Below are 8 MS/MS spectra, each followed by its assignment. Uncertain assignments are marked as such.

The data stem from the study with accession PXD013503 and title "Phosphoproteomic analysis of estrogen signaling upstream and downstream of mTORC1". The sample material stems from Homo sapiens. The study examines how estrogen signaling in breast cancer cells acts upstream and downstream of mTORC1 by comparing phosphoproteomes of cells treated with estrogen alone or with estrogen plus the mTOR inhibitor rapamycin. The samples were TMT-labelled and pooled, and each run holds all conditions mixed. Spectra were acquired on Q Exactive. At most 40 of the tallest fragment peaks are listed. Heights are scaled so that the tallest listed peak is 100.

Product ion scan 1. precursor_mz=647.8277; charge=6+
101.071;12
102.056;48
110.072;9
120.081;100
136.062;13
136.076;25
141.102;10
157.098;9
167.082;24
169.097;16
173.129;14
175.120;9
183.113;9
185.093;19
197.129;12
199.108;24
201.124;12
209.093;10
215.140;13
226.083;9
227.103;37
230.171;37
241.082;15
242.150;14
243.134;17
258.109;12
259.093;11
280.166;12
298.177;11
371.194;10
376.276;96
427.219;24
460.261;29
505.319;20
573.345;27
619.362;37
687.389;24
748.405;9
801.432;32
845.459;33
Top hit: none found

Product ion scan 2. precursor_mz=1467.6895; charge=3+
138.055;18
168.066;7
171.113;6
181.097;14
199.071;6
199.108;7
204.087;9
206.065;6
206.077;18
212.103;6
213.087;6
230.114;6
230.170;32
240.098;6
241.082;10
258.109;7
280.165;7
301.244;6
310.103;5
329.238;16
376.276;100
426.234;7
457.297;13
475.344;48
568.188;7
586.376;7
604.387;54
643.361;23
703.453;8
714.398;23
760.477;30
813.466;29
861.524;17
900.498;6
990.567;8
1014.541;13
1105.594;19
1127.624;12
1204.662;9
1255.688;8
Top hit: no reliable match

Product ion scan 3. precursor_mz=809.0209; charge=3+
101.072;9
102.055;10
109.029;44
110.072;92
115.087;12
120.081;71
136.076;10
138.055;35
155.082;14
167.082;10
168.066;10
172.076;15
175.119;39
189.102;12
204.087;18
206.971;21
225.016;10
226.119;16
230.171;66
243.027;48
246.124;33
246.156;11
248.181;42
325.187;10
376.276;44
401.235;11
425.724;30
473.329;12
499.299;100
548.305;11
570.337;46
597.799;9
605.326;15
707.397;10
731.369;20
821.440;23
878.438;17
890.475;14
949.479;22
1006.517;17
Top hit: [+229.1629]-GNFGGS[+79.9663]FAGS[+79.9663]FGGAGGHAPGVAR picked at isotope +1
P(correct): 0.99
Other contenders: none
Elemental formula: C97[13C]4H149N30[15N]O35P2
Share of listed intensity explained: 56%
Ions assigned:
499.299,y5
110.072,imm(H)
120.081,imm(F)
230.171,intact tag
570.337,y6
175.119,y1
821.440,y9
731.369,b6-H3PO4
878.438,b7-H3PO4
1006.517,y12
226.119,APG internal
605.326,b4
155.082,PG internal
401.235,b2
548.305,b3
246.156,y2
325.187,APGV internal
707.397,y7

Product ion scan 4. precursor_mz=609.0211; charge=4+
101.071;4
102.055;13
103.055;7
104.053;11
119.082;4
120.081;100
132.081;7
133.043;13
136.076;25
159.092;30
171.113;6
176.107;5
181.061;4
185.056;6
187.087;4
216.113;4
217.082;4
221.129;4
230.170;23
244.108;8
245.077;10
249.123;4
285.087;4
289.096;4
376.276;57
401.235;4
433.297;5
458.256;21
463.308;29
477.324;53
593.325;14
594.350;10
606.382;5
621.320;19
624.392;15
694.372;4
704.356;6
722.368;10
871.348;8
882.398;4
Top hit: unassigned

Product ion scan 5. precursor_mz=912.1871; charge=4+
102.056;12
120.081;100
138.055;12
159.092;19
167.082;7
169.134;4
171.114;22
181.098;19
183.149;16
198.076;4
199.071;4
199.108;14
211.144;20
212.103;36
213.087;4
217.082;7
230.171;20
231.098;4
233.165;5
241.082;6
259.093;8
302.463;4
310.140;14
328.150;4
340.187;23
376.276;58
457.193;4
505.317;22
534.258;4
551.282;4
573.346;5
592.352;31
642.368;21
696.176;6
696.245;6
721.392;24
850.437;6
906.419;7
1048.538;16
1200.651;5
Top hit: unidentified

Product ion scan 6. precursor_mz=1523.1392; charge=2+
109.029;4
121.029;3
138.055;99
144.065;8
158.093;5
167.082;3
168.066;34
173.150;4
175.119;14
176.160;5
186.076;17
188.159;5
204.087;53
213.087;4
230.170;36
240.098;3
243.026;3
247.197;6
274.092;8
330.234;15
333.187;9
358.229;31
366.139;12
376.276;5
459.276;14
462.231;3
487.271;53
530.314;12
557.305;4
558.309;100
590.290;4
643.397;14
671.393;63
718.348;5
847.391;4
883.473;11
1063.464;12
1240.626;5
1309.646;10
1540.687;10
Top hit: [+229.1629]-QEAIPDLEDS[+79.9663]PPVS[+79.9663]DSEEQQESAR
P(correct): 0.90
Other contenders: [+229.1629]-QEAIPDLEDS[+79.9663]PPVSDS[+79.9663]EEQQESAR (0.05)
Positional isomers that this scan does not fully resolve.
Elemental formula: C116[13C]4H192N31[15N]O56P2
Share of listed intensity explained: 61%
Ions assigned for the first candidate:
558.309,b3
671.393,b4
487.271,b2
230.170,intact tag
358.229,b1
330.234,a1
175.119,y1
643.397,a4
459.276,a2
1063.464,y9
530.314,a3
883.473,b6
1540.687,y14-H3PO4
1309.646,b10-H3PO4
333.187,y3
718.348,y6
158.093,y1-NH3
1240.626,b9
847.391,y7
590.290,y5
213.087,PD internal
462.231,y4

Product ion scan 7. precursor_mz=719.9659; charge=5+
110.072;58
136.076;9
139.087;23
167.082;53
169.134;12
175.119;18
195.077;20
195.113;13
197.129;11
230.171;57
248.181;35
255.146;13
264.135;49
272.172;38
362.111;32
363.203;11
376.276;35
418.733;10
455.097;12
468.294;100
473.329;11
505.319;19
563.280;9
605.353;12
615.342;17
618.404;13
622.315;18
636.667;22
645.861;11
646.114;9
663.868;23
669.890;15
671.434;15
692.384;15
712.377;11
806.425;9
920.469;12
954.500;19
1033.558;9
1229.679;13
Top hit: unidentified

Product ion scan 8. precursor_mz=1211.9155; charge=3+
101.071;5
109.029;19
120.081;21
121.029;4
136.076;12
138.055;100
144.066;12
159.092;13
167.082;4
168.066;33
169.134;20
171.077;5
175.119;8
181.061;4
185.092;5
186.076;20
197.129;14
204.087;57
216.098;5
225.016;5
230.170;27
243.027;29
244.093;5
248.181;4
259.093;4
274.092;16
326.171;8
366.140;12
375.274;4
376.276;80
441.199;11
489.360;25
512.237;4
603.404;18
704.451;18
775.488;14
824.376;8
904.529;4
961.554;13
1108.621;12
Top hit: unassigned